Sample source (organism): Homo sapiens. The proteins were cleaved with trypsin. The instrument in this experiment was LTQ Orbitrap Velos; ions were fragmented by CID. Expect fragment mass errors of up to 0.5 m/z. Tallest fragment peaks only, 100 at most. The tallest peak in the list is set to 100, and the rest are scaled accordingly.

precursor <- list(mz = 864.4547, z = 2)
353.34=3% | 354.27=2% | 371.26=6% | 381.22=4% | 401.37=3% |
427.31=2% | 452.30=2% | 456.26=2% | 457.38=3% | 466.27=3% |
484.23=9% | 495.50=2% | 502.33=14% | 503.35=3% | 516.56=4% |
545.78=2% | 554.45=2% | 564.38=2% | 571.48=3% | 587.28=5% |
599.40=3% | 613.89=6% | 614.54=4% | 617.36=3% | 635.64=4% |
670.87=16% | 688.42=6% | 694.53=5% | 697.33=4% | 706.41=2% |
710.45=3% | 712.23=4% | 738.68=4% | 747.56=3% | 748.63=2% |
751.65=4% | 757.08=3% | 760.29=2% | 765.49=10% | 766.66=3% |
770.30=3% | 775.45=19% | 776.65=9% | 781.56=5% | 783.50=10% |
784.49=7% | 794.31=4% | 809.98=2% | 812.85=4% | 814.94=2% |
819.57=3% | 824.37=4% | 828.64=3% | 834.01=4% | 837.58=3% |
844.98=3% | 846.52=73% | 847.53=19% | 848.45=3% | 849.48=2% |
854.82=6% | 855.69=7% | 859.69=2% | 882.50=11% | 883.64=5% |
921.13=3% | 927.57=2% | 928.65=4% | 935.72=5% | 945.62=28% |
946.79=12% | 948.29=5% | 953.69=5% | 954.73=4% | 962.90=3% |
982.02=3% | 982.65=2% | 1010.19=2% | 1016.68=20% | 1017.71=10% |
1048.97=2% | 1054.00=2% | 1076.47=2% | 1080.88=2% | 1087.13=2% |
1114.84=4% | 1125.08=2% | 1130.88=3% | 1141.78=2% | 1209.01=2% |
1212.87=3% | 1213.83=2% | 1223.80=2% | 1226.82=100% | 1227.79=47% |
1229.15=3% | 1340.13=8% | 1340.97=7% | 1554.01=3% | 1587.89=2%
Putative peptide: SGN(deam)ELPLAVASTADLIR
Conf.: very likely, 90%
Alternatives: none
Elemental formula: C74H126N20O27; Monoisotopic mass: 1726.9101 Da; Share of listed intensity explained: 67%; Protein: Ribosomal biogenesis protein LAS1L (LAS1L, Q9Y4W2); Protein's organism: Homo sapiens; Precursor neutral mass: 1726.895 Da; Order taken from the database: S1-E4, A13-D14
Annotation: 401.37 = y3; 688.42 = y6; 775.45 = y7; 846.52 = y8; 945.62 = y9; 1016.68 = y10; 1226.82 = y12; 670.87 = y13++; 502.33 = b5; 599.40 = b6; 783.50 = b8; 882.50 = b9; 953.69 = b10; 1141.78 = b12; 1554.01 = b16; 828.64 = y8-H2O; 927.57 = y9-H2O; 928.65 = y9-NH3; 371.26 = b4-H2O; 484.23 = b5-H2O; 694.53 = b7-H2O; 765.49 = b8-H2O; 503.35 = b5 13C; 766.66 = b8-H2O 13C; 776.65 = y7 13C; 847.53 = y8 13C; 883.64 = b9 13C; 946.79 = y9 13C; 1017.71 = y10 13C; 1227.79 = y12 13C